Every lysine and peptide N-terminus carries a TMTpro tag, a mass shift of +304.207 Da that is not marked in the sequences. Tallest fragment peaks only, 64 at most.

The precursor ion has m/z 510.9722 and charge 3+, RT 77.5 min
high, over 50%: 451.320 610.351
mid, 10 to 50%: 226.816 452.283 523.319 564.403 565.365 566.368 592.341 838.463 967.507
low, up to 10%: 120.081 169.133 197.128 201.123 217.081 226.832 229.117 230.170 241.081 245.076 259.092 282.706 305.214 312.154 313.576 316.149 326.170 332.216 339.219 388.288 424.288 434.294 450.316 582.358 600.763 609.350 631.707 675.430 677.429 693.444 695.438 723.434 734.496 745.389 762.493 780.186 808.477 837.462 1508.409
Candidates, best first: {"FASLDELK": 0.99}
Mods: only the fixed ones; Elemental formula: C58[13C]14H117N11[15N]4O20; Mass error: -0.2 ppm; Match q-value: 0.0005; Residues whose order the peaks leave open: none
Peak identities: {"120.081": "F immonium", "201.123": "SL internal", "217.081": "DE-CO internal", "229.117": "LD internal", "245.076": "DE internal", "282.706": "y2++", "305.214": "tag ion", "316.149": "SLD internal", "424.288": "a1+", "434.294": "y1-NH3+", "451.320": "y1+", "452.283": "b1+", "523.319": "b2+", "564.403": "y2+", "582.358": "a3+", "592.341": "b3-H2O+", "610.351": "b3+", "675.430": "y3-H2O+", "693.444": "y3+", "695.438": "a4+", "723.434": "b4+", "808.477": "y4+", "838.463": "b5+", "967.507": "b6+"}

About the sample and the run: Proteins were subjected to digestion with trypsin. Instrument of acquisition: Orbitrap Fusion Lumos.